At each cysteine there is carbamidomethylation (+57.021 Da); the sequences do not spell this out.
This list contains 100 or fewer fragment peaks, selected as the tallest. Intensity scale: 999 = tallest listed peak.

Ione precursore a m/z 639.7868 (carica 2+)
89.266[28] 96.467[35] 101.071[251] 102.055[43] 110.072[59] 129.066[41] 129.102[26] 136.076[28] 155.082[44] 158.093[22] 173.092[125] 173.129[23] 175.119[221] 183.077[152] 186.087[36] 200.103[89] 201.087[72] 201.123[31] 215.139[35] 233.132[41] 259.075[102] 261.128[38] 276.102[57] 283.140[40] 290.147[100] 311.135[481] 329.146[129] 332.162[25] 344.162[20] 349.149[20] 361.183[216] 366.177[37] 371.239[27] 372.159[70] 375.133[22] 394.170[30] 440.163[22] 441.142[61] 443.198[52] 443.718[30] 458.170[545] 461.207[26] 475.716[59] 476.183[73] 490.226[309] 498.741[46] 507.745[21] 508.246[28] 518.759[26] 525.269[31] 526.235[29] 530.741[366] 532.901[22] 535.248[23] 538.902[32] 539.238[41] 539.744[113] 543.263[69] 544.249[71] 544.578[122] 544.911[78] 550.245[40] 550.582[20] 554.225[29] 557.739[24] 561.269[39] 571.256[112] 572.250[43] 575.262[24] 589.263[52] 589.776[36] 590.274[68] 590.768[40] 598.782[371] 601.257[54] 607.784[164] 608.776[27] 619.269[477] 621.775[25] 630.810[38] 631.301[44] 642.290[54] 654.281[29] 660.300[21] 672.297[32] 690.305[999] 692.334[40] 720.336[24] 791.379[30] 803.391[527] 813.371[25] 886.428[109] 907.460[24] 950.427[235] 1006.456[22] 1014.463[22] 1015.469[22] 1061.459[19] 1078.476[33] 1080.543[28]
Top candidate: EAQM(+15.99)LAEEADR
Estimated confidence: firm
Modifications: oxidation on M4
Elemental formula: C50H83N15O22S
Calculated monoisotopic mass: 1277.5558 Da
Bonds covered: 10 of 10
Protein: Lev-11 (WBGene00113939, A0A2A6BMJ3)
Position in protein: 421-431
Organism: Pristionchus pacificus
Neutral mass: 1277.559 Da
Annotated peaks: 101.071 Q immonium; 102.055 a1; 158.093 y1-NH3; 173.092 a2; 175.119 y1; 183.077 b2-H2O; 200.103 int(AQ); 201.087 b2; 233.132 int(M(+15.99)L-CO); 261.128 int(M(+15.99)L); 276.102 int(QM(+15.99)); 290.147 y2; 311.135 b3-H2O; 329.146 b3; 332.162 int(M(+15.99)LA); 361.183 y3; 443.718 y8-CH4SO++; 458.170 b4-H2O; 461.207 int(M(+15.99)LAE); 475.716 y8++; 476.183 b4; 490.226 y4; 507.745 y9-CH4SO++; 525.269 b5-CH4SO; 530.741 y9-H2O++; 539.744 y9++; 543.263 y10-CH4SO++; 561.269 a5; 571.256 b5-H2O; 575.262 y10++; 589.263 b5; 601.257 y5-H2O; 607.784 precursor-CH4SO++; 619.269 y5; 642.290 b6-H2O; 660.300 b6; 672.297 y6-H2O; 690.305 y6; 803.391 y7; 886.428 y8-CH4SO; 950.427 y8; 1061.459 y9-NH3; 1078.476 y9

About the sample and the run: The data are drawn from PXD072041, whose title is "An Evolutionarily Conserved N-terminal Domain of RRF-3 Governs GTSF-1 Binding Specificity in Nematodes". The study covers Caenorhabditis briggsae and Pristionchus pacificus. The sample: material: whole animals (gravid adults); genotype: wild type; treatment: IgG control (rabbit IgG); time: adult; extract: immunoprecipitation. Digestion of the proteins employed trypsin. The mass spectrometer used was Q Exactive Plus, with HCD as the fragmentation method.